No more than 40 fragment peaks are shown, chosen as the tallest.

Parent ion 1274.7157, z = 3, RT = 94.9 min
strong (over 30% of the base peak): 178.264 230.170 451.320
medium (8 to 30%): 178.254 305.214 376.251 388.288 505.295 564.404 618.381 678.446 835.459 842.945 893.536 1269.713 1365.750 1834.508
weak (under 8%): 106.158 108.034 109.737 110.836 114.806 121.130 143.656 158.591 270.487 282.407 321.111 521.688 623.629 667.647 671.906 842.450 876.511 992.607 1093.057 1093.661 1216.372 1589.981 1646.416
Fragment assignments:
451.320	y1 +K(+304.21)
564.404	y2 +L
678.446	y3 +N
893.536	y5 +TN
992.607	y6 +V
1093.661	y7 +T
376.251	b1 +(+304.21)-A
505.295	b2 +E
618.381	b3 +L
842.450	b10²⁺
876.511	y5-NH3
305.214	cleaved tag
842.945	b10²⁺ M+1
Proposed sequence: (+304.21)-AELSEGK(+304.21)C(+57.02)AELEEELK(+304.21)TVTNNLK(+304.21) (prob. 90%)
Calculated monoisotopic mass: 3821.1238 Da
Intensity explained: 37%
Bonds covered: 10 of 22
Precursor neutral mass: 3821.125 Da

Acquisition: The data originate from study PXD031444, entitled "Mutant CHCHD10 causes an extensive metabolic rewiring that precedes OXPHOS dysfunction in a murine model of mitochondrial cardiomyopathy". The sample is from Mus musculus. Sample conditions: material: heart. For digestion, trypsin was used. Fragmentation: HCD; instrument: Orbitrap Fusion Lumos.